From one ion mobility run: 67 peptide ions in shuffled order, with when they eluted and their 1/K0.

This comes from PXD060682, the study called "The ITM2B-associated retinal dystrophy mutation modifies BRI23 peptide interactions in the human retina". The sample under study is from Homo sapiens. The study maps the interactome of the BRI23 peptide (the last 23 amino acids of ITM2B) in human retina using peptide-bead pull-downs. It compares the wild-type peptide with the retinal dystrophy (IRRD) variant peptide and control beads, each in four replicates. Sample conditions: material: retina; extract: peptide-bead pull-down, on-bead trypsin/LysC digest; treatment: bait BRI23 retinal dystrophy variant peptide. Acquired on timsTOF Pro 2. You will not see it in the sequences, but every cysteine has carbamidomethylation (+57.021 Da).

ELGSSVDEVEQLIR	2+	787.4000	36.9	1.030
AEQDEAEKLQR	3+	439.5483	7.9	0.766
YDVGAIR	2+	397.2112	14.8	0.772
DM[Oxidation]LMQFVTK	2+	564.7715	35.3	0.882
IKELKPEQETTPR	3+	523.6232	8.4	0.824
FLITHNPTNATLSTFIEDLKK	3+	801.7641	40.3	1.087
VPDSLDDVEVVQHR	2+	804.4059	22.8	1.098
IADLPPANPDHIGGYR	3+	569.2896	22.5	0.814
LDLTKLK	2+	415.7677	11.1	0.773
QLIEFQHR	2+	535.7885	17.1	0.886
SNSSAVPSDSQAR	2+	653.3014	6.6	0.918
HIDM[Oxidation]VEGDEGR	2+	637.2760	10.4	0.943
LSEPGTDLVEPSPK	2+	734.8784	20.4	1.024
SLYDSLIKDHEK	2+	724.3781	24.2	1.036
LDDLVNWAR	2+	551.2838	30.7	0.885
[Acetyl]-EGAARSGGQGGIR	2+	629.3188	17.5	0.922
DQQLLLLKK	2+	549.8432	22.7	0.900
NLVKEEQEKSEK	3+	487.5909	5.9	0.769
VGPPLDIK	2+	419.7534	21.3	0.757
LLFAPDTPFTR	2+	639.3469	36.8	0.923
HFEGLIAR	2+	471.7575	16.7	0.838
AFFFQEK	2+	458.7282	28.6	0.802
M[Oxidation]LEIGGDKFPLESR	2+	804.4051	31.4	1.098
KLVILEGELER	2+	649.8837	27.2	0.985
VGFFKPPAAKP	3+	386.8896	21.7	0.754
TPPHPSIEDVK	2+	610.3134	13.6	0.917
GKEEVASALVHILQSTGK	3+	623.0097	38.1	0.911
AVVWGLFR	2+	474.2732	37.3	0.810
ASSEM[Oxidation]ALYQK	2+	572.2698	14.5	0.895
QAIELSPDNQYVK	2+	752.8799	23.0	1.024
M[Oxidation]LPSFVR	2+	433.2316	23.8	0.807
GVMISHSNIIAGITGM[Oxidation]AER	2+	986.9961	35.6	1.211
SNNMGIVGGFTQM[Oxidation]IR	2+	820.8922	38.0	1.048
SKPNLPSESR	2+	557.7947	7.6	0.852
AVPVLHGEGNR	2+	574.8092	10.5	0.908
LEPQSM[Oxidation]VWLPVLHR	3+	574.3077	39.7	0.838
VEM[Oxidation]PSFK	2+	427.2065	22.1	0.757
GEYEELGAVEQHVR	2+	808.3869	23.7	1.096
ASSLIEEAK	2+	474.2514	13.2	0.812
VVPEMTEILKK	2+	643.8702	26.9	0.977
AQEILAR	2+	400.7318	10.7	0.755
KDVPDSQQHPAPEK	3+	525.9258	5.4	0.833
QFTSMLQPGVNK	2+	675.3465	24.1	0.978
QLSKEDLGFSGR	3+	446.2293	16.7	0.804
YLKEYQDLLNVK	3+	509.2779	29.8	0.825
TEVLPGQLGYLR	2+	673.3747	32.0	0.979
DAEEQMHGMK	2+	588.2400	8.0	0.874
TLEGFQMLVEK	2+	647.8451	25.3	0.979
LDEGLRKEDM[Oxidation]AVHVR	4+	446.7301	14.3	0.775
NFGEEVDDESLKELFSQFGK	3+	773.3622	42.2	0.989
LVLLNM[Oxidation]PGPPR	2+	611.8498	34.3	0.926
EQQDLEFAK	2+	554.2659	15.5	0.914
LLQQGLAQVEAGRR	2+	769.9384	20.5	1.098
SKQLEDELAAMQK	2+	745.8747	23.2	1.027
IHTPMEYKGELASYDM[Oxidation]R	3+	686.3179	21.7	0.949
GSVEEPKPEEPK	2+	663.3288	7.9	0.960
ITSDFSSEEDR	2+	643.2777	12.3	0.946
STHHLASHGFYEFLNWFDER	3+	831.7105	40.2	0.959
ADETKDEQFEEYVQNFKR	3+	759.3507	30.2	0.967
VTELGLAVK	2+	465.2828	21.8	0.813
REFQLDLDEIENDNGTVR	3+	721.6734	32.7	0.949
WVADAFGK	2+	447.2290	22.6	0.780
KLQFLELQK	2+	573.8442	26.9	0.900
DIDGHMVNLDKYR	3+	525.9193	21.5	0.826
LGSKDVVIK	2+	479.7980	10.8	0.837
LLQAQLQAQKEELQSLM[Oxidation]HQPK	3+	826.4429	33.5	1.081
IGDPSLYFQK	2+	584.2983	26.6	0.907